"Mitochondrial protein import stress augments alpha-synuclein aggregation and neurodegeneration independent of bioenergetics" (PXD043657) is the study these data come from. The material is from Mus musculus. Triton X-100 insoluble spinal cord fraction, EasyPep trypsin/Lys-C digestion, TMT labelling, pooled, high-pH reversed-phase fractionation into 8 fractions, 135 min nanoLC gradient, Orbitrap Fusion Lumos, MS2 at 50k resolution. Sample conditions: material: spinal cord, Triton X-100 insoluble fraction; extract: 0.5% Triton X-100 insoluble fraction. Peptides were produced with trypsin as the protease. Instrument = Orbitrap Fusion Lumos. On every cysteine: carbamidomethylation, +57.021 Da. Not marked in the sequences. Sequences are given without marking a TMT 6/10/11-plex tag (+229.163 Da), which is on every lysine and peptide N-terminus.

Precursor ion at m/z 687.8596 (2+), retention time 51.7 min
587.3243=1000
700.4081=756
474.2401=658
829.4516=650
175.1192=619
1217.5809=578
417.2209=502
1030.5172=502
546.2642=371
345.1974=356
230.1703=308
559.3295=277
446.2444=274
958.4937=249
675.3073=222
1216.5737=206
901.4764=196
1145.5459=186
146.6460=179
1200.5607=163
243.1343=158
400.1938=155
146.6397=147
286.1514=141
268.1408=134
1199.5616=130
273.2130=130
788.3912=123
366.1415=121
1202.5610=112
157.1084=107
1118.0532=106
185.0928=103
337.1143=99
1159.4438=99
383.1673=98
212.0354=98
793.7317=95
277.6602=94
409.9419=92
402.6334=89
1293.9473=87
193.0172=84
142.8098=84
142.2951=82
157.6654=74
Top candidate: DELIEENQR
Assignment confidence: very strong
Could also be: none in contention
Mods: only the fixed ones; Monoisotopic mass: 1373.6990 Da; Precursor mass error: +4.1 ppm; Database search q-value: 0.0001; Organism: Mus musculus; Precursor neutral mass: 1373.705 Da; Order taken from the database: N7-Q8
Labelled peaks: y1 at 175.1192; y3 at 417.2209; y4 at 546.2642; y5 at 675.3073; y6 at 788.3912; y7 at 901.4764; y8 at 1030.5172; b1 at 345.1974; b2 at 474.2401; b3 at 587.3243; b4 at 700.4081; b5 at 829.4516; b6 at 958.4937; y1-H2O at 157.1084; y2-NH3 at 286.1514; y3-NH3 at 400.1938; a2 at 446.2444; a3 at 559.3295; int(EL) at 243.1343; whole tag at 230.1703